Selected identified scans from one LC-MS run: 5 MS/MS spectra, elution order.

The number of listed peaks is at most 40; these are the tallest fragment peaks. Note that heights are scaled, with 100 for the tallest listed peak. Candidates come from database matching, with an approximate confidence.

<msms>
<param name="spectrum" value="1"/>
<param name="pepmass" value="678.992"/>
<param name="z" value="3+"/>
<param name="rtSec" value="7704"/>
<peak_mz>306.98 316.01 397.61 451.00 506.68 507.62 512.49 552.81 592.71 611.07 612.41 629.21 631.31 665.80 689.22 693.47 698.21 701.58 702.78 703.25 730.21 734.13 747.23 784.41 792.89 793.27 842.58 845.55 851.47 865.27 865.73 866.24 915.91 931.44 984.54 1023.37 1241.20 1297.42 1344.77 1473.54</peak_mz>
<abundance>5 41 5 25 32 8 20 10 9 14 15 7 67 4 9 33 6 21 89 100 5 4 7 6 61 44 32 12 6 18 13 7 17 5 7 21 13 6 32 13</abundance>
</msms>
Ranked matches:
1) GFFVPEHVVN(deam)GGYPLDMR [0.98]
Modifications: deamidation on N10; Share of listed intensity explained: 58%
Annotated peaks:
316.01	y5++
397.61	y6++
451.00	b4
506.68	b9++
512.49	y9++
552.81	y10-H2O++
592.71	b11++
611.07	y11++ or y16+++
612.41	b12-H2O++
631.31	y5
703.25	b13++
792.89	y14++
842.58	y15++
851.47	y7
865.27	b16++
915.91	y16++
1023.37	y9

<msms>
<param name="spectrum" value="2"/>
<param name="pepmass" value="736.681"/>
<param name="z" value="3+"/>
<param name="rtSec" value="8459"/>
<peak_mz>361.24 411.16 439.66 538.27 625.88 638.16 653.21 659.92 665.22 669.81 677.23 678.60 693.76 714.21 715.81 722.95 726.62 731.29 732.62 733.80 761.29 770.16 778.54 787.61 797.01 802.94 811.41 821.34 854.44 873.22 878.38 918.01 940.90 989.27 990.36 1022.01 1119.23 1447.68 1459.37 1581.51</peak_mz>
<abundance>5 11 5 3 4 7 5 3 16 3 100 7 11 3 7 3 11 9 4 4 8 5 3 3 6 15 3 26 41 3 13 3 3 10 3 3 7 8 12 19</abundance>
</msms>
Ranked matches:
1) VQVADIDIPC(cam)AFGPAYEGER as its M+1 isotope [0.90]
Modifications: carbamidomethylation on C10; Share of listed intensity explained: 62%
Annotated peaks:
361.24	y3
411.16	y7++
439.66	y8++
653.21	y5
665.22	b12++
677.23	y12++
693.76	b13++
821.34	y7
854.44	b8
878.38	y8
940.90	y17++
1581.51	y14

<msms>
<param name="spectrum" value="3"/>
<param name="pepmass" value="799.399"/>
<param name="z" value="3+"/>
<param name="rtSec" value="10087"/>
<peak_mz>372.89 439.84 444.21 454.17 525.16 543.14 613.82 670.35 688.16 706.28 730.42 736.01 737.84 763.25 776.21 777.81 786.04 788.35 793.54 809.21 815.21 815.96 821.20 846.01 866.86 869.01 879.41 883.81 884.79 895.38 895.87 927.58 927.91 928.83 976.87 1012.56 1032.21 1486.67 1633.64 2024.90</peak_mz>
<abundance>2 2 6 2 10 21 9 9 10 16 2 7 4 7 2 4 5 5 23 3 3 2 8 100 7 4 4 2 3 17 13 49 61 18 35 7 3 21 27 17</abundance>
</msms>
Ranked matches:
1) AN(deam)GEAVYGFFIPTVTLMGVGSHK [0.85]
2) another sequence or form [0.15]
Modifications: deamidation on N2; Share of listed intensity explained: 66%
Annotated peaks:
372.89	b4
444.21	b5
525.16	b6-H2O
543.14	b6
613.82	y12++
670.35	y13++
688.16	b7-H2O
706.28	b7
763.25	b8
793.54	parent-H2O+++
846.01	y16++
927.91	y17++
976.87	y18++
1012.56	y19++
1486.67	y14
1633.64	y15

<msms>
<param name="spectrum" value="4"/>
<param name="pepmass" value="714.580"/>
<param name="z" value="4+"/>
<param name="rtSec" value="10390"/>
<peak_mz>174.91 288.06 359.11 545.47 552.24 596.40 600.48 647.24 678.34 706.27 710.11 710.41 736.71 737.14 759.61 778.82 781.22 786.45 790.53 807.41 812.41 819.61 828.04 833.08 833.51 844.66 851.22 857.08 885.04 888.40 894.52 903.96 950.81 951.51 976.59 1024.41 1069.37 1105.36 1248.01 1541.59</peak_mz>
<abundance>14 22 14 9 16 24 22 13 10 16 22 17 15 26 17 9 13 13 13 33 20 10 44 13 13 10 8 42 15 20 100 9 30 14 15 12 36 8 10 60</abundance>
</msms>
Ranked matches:
1) RIDIDPTKVEMGWIMDFC(cam)C(cam)QALR as its M+1 isotope [0.99]
Modifications: carbamidomethylation on C18 and carbamidomethylation on C19; Share of listed intensity explained: 44%
Annotated peaks:
174.91	y1
288.06	y2
359.11	y3
552.24	b14+++
647.24	y5
678.34	b12++
710.41	b6
736.71	b18+++
778.82	y12++
786.45	y19+++
807.41	y6
828.04	b14++
844.66	y13++
950.81	b16++
1024.41	b17++
1069.37	y8
1541.59	b13

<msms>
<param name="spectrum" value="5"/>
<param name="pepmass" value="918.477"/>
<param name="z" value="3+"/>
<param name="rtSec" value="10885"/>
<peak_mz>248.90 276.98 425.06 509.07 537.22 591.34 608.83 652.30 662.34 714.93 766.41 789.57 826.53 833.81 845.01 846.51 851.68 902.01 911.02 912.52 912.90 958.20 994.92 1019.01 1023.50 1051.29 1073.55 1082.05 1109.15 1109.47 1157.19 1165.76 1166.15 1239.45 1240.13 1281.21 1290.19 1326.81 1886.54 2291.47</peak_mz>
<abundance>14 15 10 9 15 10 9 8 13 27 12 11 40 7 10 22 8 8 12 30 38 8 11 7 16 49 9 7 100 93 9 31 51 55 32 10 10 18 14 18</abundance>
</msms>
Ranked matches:
1) YLFIN(deam)GGFAEVLPDKVTILAESAER [0.95]
Modifications: deamidation on N5; Share of listed intensity explained: 55%
Annotated peaks:
276.98	b2
537.22	b4
591.34	y5
652.30	b5
662.34	y6
714.93	y13++
766.41	b7
826.53	y23+++
833.81	b15++
912.90	parent-H2O+++
994.92	y18++
1023.50	y19++
1051.29	y20++
1073.55	b20-NH3++ or b20-H2O++
1082.05	b20++
1109.15	y21++
1165.76	y22++
1239.45	y23++
1281.21	b24-H2O++
1290.19	b24++

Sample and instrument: Material from Desulfobacula toluolica Tol2 was analysed. Sample details: strain: Tol2; material: cells. The sample was digested using trypsin. Analysis was carried out on Bruker Daltonics amaZon series. Fragment tolerance: 0.5 m/z.